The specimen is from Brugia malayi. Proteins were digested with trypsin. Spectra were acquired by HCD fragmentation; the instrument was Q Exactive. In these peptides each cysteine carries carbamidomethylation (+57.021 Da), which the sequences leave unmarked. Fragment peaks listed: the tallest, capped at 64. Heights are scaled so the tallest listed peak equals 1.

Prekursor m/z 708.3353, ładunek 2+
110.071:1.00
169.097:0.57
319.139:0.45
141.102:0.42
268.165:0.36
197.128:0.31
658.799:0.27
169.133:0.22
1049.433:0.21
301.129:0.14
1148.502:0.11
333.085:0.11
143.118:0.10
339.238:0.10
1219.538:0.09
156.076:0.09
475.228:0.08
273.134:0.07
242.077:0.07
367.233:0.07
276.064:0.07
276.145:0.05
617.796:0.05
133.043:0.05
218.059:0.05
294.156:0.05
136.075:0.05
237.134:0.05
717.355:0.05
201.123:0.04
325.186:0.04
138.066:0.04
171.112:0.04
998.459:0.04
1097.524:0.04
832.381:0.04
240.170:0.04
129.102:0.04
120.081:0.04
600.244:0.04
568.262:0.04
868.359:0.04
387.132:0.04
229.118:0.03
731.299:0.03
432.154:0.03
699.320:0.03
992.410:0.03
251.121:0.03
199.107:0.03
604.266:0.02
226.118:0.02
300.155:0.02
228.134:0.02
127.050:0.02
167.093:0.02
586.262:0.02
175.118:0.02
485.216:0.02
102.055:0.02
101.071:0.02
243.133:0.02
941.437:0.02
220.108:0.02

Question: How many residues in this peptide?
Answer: 13 residues in total.

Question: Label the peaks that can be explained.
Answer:
102.055	immonium E
110.071	immonium H
133.043	immonium C(cam)
136.075	immonium Y
141.102	int PA-CO
143.118	int AV-CO
169.097	int PA
169.133	a2+
171.112	int AV
197.128	b2+
201.123	int DL-CO
218.059	int GC
228.134	int AVG
229.118	int DL
237.134	int VH
240.170	a3+
243.133	int LE
268.165	b3+
276.064	int CD
294.156	int GVH
300.155	int LEG
301.129	y2-H2O+
319.139	y2+
325.186	int PAVG
333.085	int GCD
339.238	a4+
367.233	b4+
432.154	int VGCD
475.228	y4+
485.216	int PAVGC
586.262	y5-H2O+
600.244	int PAVGCD
604.266	y5+
617.796	b12++
658.799	y12++
717.355	y6+
832.381	y7+
941.437	b9+
992.410	y8+
998.459	b10+
1049.433	y9+
1097.524	b11+
1148.502	y10+
1219.538	y11+

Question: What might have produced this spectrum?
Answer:
* VPAVGCDLEGVHY (confidence 99%)

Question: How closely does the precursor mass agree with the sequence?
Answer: +0.7 ppm, based on a calculated m/z of 708.3348.

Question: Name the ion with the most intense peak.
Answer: m/z 110.071, ion immonium H, the immonium ion of histidine.

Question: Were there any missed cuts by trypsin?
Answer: Count: 0.

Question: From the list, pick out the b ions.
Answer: b2, b3, b4, b9, b10, b11 and b12.